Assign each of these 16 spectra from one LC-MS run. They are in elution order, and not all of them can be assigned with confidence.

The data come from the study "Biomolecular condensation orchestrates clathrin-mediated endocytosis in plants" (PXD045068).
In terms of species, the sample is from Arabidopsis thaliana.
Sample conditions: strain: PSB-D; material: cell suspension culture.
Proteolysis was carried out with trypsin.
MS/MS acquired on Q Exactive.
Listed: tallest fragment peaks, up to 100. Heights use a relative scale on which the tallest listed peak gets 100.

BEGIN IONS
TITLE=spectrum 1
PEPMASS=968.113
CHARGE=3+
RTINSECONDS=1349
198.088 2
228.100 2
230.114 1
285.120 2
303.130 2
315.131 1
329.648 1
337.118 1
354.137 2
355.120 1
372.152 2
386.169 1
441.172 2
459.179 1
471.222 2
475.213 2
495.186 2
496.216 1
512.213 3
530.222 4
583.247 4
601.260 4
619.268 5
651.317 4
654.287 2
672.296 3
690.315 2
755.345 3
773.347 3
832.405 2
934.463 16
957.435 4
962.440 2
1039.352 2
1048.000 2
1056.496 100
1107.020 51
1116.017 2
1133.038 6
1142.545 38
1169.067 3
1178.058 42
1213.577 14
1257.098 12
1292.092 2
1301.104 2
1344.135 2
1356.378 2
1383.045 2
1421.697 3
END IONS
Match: GSASSSAAATPTSSSGSSGSASGKPSVSSQMAK
Conf.: 90%
Modified residues: none | Monoisotopic mass: 2901.3258 Da | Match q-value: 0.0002 | Neutral mass: 2901.317 Da
What each peak is:
1056.50  y23++
1107.02  y24++
1178.06  y26++
1142.55  y25++
934.46  y9
1213.58  y27++
1257.10  y28++
619.27  b8
957.44  y21++
530.22  b7-H2O
651.32  y6
601.26  b8-H2O
773.35  b10-H2O
672.30  b9-H2O
1169.07  y26-H2O++
1421.70  y15
962.44  prec-NH3+++
1292.09  y29-NH3++
690.32  b9
303.13  b4
1344.14  y30++
1048.00  y23-NH3++
285.12  b4-H2O
372.15  b5-H2O
198.09  b3-H2O
459.18  b6-H2O
230.11  SAA internal

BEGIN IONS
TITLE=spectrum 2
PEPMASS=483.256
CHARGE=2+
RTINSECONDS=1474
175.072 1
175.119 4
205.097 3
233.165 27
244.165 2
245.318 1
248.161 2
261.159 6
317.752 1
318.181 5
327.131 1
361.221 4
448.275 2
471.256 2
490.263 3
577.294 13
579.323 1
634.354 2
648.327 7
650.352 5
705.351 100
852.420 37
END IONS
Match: AFVAAASSNK
Conf.: 55%
Alternative assignments: another sequence or form - 45%
Neutral mass: 964.497 Da
What each peak is:
705.35  b8
577.29  y6
648.33  y7
261.16  y2
318.18  b3
175.07  SS internal

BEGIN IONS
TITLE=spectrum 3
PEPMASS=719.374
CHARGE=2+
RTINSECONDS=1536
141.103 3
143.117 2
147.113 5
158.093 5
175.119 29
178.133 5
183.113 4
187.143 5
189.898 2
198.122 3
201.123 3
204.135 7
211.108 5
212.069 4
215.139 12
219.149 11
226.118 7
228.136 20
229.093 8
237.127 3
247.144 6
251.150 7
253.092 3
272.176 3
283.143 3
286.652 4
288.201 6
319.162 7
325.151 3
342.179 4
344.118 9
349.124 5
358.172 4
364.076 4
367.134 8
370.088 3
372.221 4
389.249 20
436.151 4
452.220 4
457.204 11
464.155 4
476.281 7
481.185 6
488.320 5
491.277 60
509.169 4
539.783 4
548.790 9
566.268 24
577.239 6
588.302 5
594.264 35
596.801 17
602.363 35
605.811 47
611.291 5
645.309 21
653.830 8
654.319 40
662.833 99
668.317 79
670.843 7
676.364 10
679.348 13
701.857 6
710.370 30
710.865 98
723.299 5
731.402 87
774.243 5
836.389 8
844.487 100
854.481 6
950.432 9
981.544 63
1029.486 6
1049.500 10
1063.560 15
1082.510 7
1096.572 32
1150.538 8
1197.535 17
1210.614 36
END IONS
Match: INNDHLENVTLR
Conf.: 99%
Modified residues: none | Monoisotopic mass: 1436.7372 Da | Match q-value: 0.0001 | Neutral mass: 1436.733 Da
What each peak is:
844.49  y7
662.83  y11++
710.87  prec-NH3++
731.40  y6
981.54  y8
491.28  y8++
605.81  y10++
654.32  y11-NH3++
1210.61  y10
594.26  b5
602.36  y5
1096.57  y9
710.37  prec-H2O++
175.12  y1
566.27  a5
389.25  y3
228.14  b2
596.80  y10-H2O++
215.14  TL internal
457.20  b4
1049.50  b9
548.79  y9++
950.43  b8
344.12  NND internal
836.39  b7
653.83  y11-H2O++
367.13  NDH internal
229.09  NN internal
1150.54  b10
251.15  HL internal
288.20  y2
577.24  b5-NH3
158.09  y1-NH3
187.14  TL-CO internal
488.32  y4
211.11  b2-NH3
372.22  y3-NH3
539.78  y9-H2O++
183.11  VT-H2O internal
342.18  b3
253.09  DH internal
201.12  VT internal
325.15  b3-NH3

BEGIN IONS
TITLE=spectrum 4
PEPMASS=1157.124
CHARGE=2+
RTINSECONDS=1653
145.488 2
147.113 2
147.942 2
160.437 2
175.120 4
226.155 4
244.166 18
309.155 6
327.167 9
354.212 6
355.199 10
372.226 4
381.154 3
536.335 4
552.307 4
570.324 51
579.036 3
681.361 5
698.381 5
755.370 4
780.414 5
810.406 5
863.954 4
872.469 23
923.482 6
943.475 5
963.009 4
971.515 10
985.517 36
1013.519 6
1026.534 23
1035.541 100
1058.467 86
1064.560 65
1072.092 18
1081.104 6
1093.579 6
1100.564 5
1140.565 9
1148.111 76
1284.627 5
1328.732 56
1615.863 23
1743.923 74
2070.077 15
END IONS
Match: GKPPRPVPLSPSDGMVQPTQPK
Conf.: 90%
Modified residues: none | Monoisotopic mass: 2312.2311 Da | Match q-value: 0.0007 | Neutral mass: 2312.233 Da
What each peak is:
1035.54  b20++
1148.11  prec-H2O++
1743.92  b17
1064.56  y20++
1328.73  b13
570.32  y5
985.52  y9
1026.53  b20-H2O++
1615.86  b16
872.47  b17++
244.17  y2
2070.08  b20
355.20  y3-NH3
971.52  b19++
327.17  QPT internal
309.16  QPT-H2O internal
354.21  y3-H2O
681.36  y6-NH3
698.38  y6
780.41  y7-NH3
1284.63  y12
863.95  b17-NH3++
963.01  b19-NH3++
536.34  b5
552.31  y5-H2O
226.16  y2-H2O
372.23  y3
147.11  y1

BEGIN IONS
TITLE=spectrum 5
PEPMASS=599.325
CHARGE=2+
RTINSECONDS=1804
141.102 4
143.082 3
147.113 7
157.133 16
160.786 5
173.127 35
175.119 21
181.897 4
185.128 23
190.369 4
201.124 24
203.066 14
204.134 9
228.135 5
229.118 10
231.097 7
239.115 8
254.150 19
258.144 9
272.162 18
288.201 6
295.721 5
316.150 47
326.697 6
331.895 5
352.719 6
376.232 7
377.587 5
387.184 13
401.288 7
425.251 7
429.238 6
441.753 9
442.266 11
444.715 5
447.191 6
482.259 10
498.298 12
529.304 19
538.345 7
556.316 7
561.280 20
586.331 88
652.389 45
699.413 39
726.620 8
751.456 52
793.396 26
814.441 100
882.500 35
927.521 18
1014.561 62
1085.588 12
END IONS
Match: SDLMVNHILR
Conf.: 99%
Modified residues: none | Monoisotopic mass: 1196.6336 Da | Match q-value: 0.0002 | Neutral mass: 1196.635 Da
What each peak is:
751.46  y6
316.15  b3
652.39  y5
882.50  y7
175.12  y1
203.07  b2
498.30  y8++
441.75  y7++
376.23  y6++
538.35  y4
401.29  y3
447.19  b4
288.20  y2
326.70  y5++
Likely also present: IASIDIGSPAVR [z=2] - b2 185.13, b3 272.16, y6 586.33, y7 699.41, y8 814.44, y9 927.52, y10 1014.56, y11 1085.59

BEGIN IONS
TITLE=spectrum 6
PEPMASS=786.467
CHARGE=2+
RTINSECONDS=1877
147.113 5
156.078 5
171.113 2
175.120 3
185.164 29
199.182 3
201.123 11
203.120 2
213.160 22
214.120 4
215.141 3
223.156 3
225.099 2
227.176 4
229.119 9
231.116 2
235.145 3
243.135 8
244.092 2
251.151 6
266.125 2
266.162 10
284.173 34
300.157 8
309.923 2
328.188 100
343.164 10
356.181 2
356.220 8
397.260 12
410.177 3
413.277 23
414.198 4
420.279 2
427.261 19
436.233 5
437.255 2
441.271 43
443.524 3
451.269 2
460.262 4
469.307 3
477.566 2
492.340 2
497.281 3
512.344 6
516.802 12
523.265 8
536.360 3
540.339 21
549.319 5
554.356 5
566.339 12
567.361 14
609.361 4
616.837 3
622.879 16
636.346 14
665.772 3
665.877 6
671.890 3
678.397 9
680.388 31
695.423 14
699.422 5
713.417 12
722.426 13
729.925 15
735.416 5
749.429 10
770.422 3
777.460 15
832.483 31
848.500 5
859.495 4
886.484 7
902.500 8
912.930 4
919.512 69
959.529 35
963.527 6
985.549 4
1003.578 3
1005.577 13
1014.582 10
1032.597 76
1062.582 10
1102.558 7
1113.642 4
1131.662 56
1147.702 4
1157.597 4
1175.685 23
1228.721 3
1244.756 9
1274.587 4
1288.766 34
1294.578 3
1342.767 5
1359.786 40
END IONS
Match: IVDIVLSHQGIIHK
Conf.: 99%
Modified residues: none | Monoisotopic mass: 1570.9195 Da | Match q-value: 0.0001 | Neutral mass: 1570.919 Da
What each peak is:
328.19  b3
1032.60  y9
919.51  y8
1131.66  y10
441.27  b4
1359.79  y12
1288.77  b12
284.17  y2
680.39  y12++
832.48  y7
185.16  a2
1175.69  b11
413.28  a4
213.16  b2
540.34  b5
622.88  y11++
729.93  y13++
777.46  prec-H2O++
695.42  y6
567.36  y5
1005.58  b9
397.26  y3
713.42  b13++
516.80  y9++
566.34  y10++
201.12  LS internal
266.16  y2-H2O
1014.58  y9-H2O
229.12  DI internal
678.40  y6-NH3
1244.76  y11
251.15  IH internal
512.34  a5
436.23  HQGI internal
147.11  y1
460.26  y8++
227.18  II internal
410.18  SHQG internal
199.18  II-CO internal
223.16  IH-CO internal
225.10  SH internal
171.11  GI internal
437.26  VLSH internal
266.13  HQ internal

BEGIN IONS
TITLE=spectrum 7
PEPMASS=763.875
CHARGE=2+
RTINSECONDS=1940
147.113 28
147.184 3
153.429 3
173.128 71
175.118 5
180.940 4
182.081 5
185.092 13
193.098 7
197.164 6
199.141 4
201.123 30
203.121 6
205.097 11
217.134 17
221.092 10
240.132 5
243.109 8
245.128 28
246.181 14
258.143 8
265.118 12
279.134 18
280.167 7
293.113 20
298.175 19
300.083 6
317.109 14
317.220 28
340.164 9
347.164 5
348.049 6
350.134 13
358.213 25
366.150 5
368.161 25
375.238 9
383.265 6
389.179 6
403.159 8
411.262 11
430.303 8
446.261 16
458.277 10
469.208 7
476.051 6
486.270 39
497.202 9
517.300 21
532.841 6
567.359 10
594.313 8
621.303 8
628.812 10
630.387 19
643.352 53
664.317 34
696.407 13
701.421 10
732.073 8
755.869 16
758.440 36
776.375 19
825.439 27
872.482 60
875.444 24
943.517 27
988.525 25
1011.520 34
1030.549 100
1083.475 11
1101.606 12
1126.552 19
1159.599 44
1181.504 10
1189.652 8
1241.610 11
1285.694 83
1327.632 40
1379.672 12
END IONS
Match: FGYESANGAIAEAVK
Conf.: 99%
Modified residues: none | Monoisotopic mass: 1525.7413 Da | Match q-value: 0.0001 | Neutral mass: 1525.735 Da
What each peak is:
1030.55  y11
872.48  y9
1159.60  y12
758.44  y8
147.11  y1
317.22  y3
943.52  y10
368.16  b3
517.30  y5
630.39  y6
446.26  y4
246.18  y2
350.13  GYE internal
1379.67  y14
205.10  b2
701.42  y7
340.16  a3
497.20  b4
243.11  ANG internal
469.21  a4
Likely also present: SLSNDWEEHLAVK [z=2] - b2 201.12, y4 430.30, y5 567.36, y6 696.41, y8 1011.52, y9 1126.55, y11 1327.63

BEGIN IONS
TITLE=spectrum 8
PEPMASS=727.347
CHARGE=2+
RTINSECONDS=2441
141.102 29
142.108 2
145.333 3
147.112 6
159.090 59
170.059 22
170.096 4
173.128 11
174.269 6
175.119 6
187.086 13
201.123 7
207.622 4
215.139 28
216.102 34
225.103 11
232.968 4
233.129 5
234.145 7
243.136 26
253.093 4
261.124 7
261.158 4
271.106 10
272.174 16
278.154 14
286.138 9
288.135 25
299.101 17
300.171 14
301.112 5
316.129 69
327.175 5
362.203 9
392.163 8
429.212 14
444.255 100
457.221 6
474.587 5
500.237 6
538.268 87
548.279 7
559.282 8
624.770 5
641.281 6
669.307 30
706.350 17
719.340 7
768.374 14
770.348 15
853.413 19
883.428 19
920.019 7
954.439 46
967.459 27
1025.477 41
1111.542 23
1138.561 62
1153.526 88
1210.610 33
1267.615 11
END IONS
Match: WELAGEVMPYMK
Conf.: 99%
Modified residues: none | Monoisotopic mass: 1452.6781 Da | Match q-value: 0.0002 | Neutral mass: 1452.679 Da
What each peak is:
538.27  y4
316.13  b2
1138.56  y10
159.09  immonium W
954.44  y8
1025.48  y9
669.31  y5
288.14  a2
429.21  b3
278.15  y2
768.37  y6
286.14  GEV internal
392.16  MPY internal
261.12  y2-NH3
147.11  y1
Likely also present: LWGENFFDPATR [z=2] - y1 175.12, b2 300.17, y4 444.26, y5 559.28, y6 706.35, y7 853.41, y8 967.46, y10 1153.53

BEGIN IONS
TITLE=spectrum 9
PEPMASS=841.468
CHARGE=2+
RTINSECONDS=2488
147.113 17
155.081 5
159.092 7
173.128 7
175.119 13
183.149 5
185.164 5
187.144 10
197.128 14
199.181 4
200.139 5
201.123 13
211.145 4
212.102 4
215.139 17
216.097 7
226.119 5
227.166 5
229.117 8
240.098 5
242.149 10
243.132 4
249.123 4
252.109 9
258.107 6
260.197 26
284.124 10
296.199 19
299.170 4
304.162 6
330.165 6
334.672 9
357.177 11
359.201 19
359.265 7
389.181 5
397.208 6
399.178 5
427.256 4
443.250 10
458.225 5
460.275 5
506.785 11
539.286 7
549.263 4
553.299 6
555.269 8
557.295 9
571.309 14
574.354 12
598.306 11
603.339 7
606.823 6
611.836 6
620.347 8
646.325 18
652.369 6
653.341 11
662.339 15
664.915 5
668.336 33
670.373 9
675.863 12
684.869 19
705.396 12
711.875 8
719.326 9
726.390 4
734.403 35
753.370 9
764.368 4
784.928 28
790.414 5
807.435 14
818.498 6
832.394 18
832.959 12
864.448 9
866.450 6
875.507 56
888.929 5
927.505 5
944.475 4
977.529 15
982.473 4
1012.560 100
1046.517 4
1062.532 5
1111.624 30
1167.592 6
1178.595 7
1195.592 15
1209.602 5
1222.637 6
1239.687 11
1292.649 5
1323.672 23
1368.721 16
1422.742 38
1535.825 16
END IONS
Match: ITVEQVHGLMSQVIK
Conf.: 99%
Modified residues: none | Monoisotopic mass: 1680.9233 Da | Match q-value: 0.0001 | Neutral mass: 1680.921 Da
What each peak is:
1012.56  y9
875.51  y8
1422.74  b13
734.40  y13++
1111.62  y10
784.93  y14++
260.20  y2
1323.67  b12
296.20  b3-H2O
684.87  y12++
215.14  b2
147.11  y1
1535.83  b14
1368.72  y12
662.34  b12++
807.44  b7
197.13  b2-H2O
571.31  b5
201.12  TV internal
574.35  y5
675.86  y12-H2O++
832.96  prec-NH3++
705.40  y6
598.31  b11++
1239.69  y11
357.18  VEQ internal
506.79  y9++
187.14  a2
443.25  b4
670.37  b6
620.35  y11++
711.88  b13++
229.12  VE internal
359.27  y3
173.13  TV-CO internal
216.10  SQ internal
1178.60  b11-NH3
611.84  y11-NH3++
553.30  b5-H2O
258.11  EQ internal
652.37  b6-H2O
330.17  TVE internal
240.10  EQ-H2O internal
790.41  b7-NH3
458.23  TVEQ internal

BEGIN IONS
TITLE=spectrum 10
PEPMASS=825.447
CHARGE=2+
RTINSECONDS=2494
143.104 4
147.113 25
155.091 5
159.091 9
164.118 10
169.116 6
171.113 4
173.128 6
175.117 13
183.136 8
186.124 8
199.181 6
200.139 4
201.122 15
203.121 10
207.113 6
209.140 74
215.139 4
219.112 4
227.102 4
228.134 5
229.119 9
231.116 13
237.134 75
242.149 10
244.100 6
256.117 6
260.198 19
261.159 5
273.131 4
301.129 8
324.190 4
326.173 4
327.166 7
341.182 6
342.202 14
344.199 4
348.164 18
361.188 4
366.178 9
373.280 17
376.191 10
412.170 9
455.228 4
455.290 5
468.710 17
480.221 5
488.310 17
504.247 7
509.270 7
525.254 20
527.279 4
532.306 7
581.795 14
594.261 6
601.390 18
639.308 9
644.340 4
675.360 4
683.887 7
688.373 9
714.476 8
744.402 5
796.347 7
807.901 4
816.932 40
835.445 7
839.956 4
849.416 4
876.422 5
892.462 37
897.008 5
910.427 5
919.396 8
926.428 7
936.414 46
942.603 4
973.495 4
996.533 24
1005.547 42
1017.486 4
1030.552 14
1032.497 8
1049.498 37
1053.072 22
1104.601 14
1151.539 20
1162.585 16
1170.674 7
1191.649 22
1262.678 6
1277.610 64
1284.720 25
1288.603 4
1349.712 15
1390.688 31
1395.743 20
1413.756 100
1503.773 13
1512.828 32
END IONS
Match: HVENNNDLLLDLIK
Conf.: 99%
Modified residues: none | Monoisotopic mass: 1648.8784 Da | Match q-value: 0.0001 | Neutral mass: 1648.879 Da
What each peak is:
1413.76  y12
237.13  b2
209.14  a2
1277.61  b11
936.41  b8
816.93  prec-NH3++
1049.50  b9
1512.83  y13
1390.69  b12
1284.72  y11
147.11  y1
525.25  b9++
1395.74  y12-H2O
260.20  y2
348.16  b3-H2O
601.39  y5
373.28  y3
468.71  b8++
488.31  y4
1162.59  b10
201.12  VE-CO internal
342.20  DLL internal
581.80  b10++
1503.77  b13
639.31  b11++
366.18  b3
229.12  VE internal
412.17  b7++
714.48  y6
919.40  b8-NH3
1170.67  y10
594.26  b5
480.22  b4
Likely also present: VSLSASVLGFNVVSNR [z=2] - y1 175.12, y3 376.19, y6 688.37, y7 835.45, y8 892.46, y9 1005.55, y11 1191.65, y12 1262.68, y13 1349.71

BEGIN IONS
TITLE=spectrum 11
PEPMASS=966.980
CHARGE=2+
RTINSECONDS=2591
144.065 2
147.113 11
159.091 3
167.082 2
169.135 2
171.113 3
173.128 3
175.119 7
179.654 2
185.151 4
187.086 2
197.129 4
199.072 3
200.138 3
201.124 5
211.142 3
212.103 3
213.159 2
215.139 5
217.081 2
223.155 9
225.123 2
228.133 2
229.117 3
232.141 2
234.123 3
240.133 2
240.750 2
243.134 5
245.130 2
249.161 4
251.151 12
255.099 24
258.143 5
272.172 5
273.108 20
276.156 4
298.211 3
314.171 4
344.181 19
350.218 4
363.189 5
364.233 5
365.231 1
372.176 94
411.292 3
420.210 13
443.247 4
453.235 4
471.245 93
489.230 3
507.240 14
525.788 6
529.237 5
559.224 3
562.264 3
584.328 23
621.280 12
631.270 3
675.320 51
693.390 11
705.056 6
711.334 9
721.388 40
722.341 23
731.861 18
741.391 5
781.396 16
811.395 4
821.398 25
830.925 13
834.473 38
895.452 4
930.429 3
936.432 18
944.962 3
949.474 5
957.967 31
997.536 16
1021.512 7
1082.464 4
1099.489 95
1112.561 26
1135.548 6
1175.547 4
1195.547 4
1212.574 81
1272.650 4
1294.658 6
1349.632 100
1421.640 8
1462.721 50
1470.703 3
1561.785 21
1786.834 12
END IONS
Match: [Acetyl]-TEVVLHIYDVTNSGSEK
Conf.: 99%
Modified residues: acetylation on the N-terminus | Monoisotopic mass: 1931.9476 Da | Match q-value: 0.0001 | Neutral mass: 1931.945 Da
What each peak is:
1349.63  y12
1099.49  y10
372.18  b3
471.25  b4
1212.57  y11
675.32  y12++
1462.72  y13
721.39  b6
834.47  b7
957.97  prec-H2O++
1112.56  b9
821.40  y8
255.10  b2-H2O
584.33  b5
1561.79  y14
273.11  b2
344.18  a3
936.43  y9
731.86  y13++
781.40  y14++
997.54  b8
507.24  y5
830.93  y15++
420.21  y4
1786.83  b16
251.15  LH internal
621.28  y6
147.11  y1
693.39  a6
223.16  LH-CO internal
1294.66  b11-H2O
363.19  y3
201.12  VT internal
258.14  y2-H2O
364.23  LHI internal
529.24  HIYD internal
443.25  a4
1082.46  y10-NH3
453.24  b4-H2O
1195.55  y11-NH3
276.16  y2
895.45  y16++
350.22  VLH internal
173.13  VT-CO internal
229.12  EV internal
489.23  y5-H2O
199.07  SE-H2O internal
144.07  b1
213.16  VL internal
217.08  SE internal

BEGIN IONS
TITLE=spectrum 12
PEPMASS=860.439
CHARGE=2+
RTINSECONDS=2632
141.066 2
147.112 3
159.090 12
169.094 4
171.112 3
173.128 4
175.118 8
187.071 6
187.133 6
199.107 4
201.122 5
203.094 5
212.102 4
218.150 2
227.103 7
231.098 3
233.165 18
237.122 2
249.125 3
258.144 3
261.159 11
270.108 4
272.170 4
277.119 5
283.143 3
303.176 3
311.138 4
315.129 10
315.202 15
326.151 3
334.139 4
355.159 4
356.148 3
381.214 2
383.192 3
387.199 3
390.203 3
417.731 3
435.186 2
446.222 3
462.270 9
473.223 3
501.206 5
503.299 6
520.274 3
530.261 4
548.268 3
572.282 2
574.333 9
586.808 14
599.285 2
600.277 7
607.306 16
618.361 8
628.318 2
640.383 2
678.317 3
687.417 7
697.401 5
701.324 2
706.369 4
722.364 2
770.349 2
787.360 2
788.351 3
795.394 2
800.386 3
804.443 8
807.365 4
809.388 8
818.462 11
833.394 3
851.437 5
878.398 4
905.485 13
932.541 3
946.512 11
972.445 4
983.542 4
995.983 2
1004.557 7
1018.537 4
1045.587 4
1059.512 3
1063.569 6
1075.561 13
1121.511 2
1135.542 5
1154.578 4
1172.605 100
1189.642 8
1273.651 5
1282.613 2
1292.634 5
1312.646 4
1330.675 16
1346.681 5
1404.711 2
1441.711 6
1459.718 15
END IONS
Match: LFEGTPEQMLASLQR
Conf.: 99%
Modified residues: none | Monoisotopic mass: 1718.8662 Da | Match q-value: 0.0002 | Neutral mass: 1718.863 Da
What each peak is:
1172.61  y10
233.17  a2
1330.68  y12
1459.72  y13
586.81  y10++
1075.56  y9
818.46  y7
261.16  b2
946.51  y8
574.33  y5
175.12  y1
687.42  y6
227.10  PE internal
503.30  y4
1441.71  y13-H2O
187.07  EG internal
277.12  FE internal
1273.65  y11
201.12  SL internal
851.44  prec-H2O++
1154.58  y10-H2O
355.16  PEQ internal
199.11  TP internal
530.26  b5-H2O
1312.65  y12-H2O
173.13  SL-CO internal
334.14  FEG internal
548.27  b5
171.11  TP-CO internal
520.27  a5
390.20  b3
303.18  y2
249.13  FE-CO internal
599.29  PEQML internal
628.32  y11-H2O++
435.19  FEGT internal
795.39  y14-NH3++

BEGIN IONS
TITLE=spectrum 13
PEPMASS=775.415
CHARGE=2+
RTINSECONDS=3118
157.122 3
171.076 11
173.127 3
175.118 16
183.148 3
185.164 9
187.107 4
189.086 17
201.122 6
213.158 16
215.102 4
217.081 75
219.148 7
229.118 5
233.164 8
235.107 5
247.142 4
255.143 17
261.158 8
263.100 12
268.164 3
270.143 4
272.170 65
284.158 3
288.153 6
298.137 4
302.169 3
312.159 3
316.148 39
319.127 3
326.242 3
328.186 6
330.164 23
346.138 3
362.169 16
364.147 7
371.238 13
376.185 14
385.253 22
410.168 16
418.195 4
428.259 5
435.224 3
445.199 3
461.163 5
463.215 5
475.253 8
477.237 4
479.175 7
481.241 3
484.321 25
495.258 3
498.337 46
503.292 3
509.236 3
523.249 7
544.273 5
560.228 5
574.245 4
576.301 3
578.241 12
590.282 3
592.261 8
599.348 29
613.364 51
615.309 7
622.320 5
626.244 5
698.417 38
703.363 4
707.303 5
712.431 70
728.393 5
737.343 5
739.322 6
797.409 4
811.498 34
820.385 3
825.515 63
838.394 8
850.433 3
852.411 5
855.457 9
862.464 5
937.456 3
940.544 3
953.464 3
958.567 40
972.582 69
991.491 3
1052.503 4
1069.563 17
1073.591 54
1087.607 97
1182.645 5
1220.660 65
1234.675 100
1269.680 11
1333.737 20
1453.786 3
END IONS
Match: TDVFDFLVDIIPR
Conf.: 99%
Modified residues: none | Monoisotopic mass: 1548.8188 Da | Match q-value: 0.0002 | Neutral mass: 1548.815 Da
What each peak is:
1234.68  y10
1087.61  y9
217.08  b2
712.43  y6
972.58  y8
272.17  y2
825.52  y7
613.36  y5
498.34  y4
316.15  b3
385.25  y3
1333.74  y11
255.14  y2-NH3
189.09  a2
213.16  LV internal
175.12  y1
410.17  FDF internal
362.17  DVF internal
376.19  DFL internal
263.10  FD internal
578.24  b5
185.16  LV-CO internal
233.16  FL-CO internal
261.16  FL internal
838.39  b7
475.25  DFLV internal
219.15  VF-CO internal
523.25  FDFL internal
201.12  DI-CO internal
328.19  LVD internal
288.15  a3
560.23  b5-H2O
707.30  b6-H2O
463.22  b4
235.11  FD-CO internal
229.12  DI internal
247.14  VF internal
215.10  DV internal
298.14  b3-H2O
187.11  DV-CO internal
820.39  b7-H2O
937.46  b8
509.24  VFDF internal
435.22  a4

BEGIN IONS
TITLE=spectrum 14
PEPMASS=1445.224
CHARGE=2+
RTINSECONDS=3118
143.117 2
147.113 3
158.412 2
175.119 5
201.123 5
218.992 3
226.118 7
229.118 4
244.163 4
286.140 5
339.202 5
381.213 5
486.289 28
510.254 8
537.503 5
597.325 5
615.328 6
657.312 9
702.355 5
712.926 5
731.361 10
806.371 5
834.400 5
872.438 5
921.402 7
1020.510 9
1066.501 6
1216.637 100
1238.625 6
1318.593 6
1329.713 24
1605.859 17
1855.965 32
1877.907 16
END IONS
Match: EVGIEFMDLYSYLIPVYEIEPLEK
Conf.: 99%
Modified residues: none | Monoisotopic mass: 2888.4446 Da | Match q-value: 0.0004 | Neutral mass: 2888.433 Da
What each peak is:
1216.64  y10
1855.97  y15
486.29  y4
1329.71  y11
1605.86  y13
731.36  PVYEIE internal
1020.51  y8
657.31  b6-H2O
510.25  b5-H2O
921.40  b8
615.33  y5
201.12  a2
286.14  b3
381.21  b4-H2O
806.37  b7
597.33  y5-H2O
229.12  b2
147.11  y1

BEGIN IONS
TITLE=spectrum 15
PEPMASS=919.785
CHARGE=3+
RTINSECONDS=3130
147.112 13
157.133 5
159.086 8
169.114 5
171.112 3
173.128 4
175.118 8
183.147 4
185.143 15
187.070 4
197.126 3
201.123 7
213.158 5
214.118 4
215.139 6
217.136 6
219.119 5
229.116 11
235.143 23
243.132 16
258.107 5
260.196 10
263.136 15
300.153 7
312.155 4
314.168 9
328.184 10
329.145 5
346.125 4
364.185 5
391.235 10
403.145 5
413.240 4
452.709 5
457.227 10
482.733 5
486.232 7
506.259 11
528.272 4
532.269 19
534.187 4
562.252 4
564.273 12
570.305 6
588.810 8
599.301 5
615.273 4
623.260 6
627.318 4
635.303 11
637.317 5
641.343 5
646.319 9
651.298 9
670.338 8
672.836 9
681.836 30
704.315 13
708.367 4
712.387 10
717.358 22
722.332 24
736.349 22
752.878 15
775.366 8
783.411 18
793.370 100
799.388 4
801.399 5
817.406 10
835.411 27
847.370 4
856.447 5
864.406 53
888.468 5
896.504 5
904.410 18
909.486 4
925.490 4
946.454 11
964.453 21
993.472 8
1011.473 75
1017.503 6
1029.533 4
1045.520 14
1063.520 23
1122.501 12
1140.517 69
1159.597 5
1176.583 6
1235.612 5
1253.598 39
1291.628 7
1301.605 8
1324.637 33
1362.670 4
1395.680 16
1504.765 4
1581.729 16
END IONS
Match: VYTESAAIEVLDAAALEFAGTEDMIK
Conf.: 99%
Modified residues: none | Monoisotopic mass: 2756.3466 Da | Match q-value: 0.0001 | Neutral mass: 2756.333 Da
What each peak is:
793.37  y7
1011.47  y9
1140.52  y10
864.41  y8
1253.60  y11
1324.64  y12
835.41  b8
722.33  b7
1063.52  b10
235.14  a2
736.35  y6
964.45  b9
1395.68  y13
1581.73  y15
243.13  IE internal
263.14  b2
1045.52  b10-H2O
704.32  b7-H2O
147.11  y1
1122.50  y10-H2O
506.26  y4
635.30  y5
229.12  EV internal
946.45  b9-H2O
457.23  EVLD internal
328.18  VLD internal
817.41  b8-H2O
260.20  y2
391.24  y3
651.30  b6
314.17  AIE internal
993.47  y9-H2O
775.37  y7-H2O
201.12  EV-CO internal
1291.63  b12
300.15  LDA internal
215.14  IE-CO internal
403.15  GTED internal
329.15  DAAA internal
213.16  VL internal
258.11  DAA internal
364.19  b3
562.25  b5-H2O
1362.67  b13
847.37  y8-NH3
346.13  TED internal
214.12  AAA internal
413.24  AIEV internal
187.07  DA internal

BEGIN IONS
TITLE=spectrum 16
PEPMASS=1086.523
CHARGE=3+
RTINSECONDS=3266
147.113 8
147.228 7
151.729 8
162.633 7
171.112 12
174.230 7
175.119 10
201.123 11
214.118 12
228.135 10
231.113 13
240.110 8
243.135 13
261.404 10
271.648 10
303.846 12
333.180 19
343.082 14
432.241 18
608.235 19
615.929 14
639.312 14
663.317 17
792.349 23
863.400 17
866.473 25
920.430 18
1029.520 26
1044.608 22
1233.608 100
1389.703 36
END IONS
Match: EFMEALAAGADVSMIGQFGVGFYSAYLVADK
Conf.: 90%
Modified residues: none | Monoisotopic mass: 3256.5461 Da | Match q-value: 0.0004 | Neutral mass: 3256.547 Da
What each peak is:
1233.61  y11
1389.70  y13
1029.52  y9
866.47  y8
792.35  b7
333.18  y3
608.24  b5
432.24  y4
920.43  b9
863.40  b8
214.12  GVG internal
171.11  IG internal
147.11  y1